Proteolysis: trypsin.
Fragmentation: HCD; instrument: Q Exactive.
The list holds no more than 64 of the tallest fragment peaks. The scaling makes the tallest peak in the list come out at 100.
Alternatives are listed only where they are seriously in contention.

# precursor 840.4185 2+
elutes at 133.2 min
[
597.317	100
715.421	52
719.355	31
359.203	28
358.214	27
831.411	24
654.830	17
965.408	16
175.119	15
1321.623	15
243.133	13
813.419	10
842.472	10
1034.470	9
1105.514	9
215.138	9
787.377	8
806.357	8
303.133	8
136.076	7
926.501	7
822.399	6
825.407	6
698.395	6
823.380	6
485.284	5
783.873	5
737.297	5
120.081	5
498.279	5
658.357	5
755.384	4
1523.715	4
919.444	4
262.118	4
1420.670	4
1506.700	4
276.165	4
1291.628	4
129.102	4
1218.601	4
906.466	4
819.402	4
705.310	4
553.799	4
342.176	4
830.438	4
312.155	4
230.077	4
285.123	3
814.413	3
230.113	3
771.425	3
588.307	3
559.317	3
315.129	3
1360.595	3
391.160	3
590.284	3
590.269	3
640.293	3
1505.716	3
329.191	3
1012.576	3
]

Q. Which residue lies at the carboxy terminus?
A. R = arginine.

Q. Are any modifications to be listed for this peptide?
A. No modification to report.

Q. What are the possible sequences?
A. IEEDSYLDSLRPSR (99%)

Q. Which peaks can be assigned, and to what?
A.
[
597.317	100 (y10++)
715.421	52 (y6)
719.355	31 (y12++)
359.203	28 (y3)
358.214	27 (none)
831.411	24 (p-H2O++)
654.830	17 (y11++)
965.408	16 (b8)
175.119	15 (y1)
1321.623	15 (b11)
243.133	13 (b2)
813.419	10 (y7-NH3)
842.472	10 (none)
1034.470	9 (none)
1105.514	9 (none)
215.138	9 (a2)
787.377	8 (none)
806.357	8 (none)
303.133	8 (none)
136.076	7 (Y immonium)
926.501	7 (y8-NH3)
822.399	6 (none)
825.407	6 (none)
698.395	6 (y6-NH3)
823.380	6 (none)
485.284	5 (none)
783.873	5 (y13++)
737.297	5 (b6)
120.081	5 (none)
498.279	5 (y4-NH3)
658.357	5 (none)
755.384	4 (none)
1523.715	4 (none)
919.444	4 (none)
262.118	4 (none)
1420.670	4 (y12-NH3)
1506.700	4 (none)
276.165	4 (none)
1291.628	4 (y11-NH3)
129.102	4 (none)
1218.601	4 (none)
906.466	4 (none)
819.402	4 (none)
705.310	4 (none)
553.799	4 (y9++)
342.176	4 (y3-NH3)
830.438	4 (y7)
312.155	4 (none)
230.077	4 (none)
285.123	3 (none)
814.413	3 (none)
230.113	3 (none)
771.425	3 (none)
588.307	3 (y10-H2O++)
559.317	3 (none)
315.129	3 (none)
1360.595	3 (none)
391.160	3 (none)
590.284	3 (none)
590.269	3 (none)
640.293	3 (none)
1505.716	3 (b13)
329.191	3 (none)
1012.576	3 (none)
]

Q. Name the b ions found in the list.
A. b2, b6, b8, b11 and b13.

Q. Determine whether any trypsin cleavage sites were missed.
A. There are none.

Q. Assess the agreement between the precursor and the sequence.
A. Taking 840.4154 as the calculated m/z, the error equals +3.7 ppm.

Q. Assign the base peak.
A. Peak m/z 597.317 -> y10++: the last 10 residues (SYLDSLRPSR), charge 2+.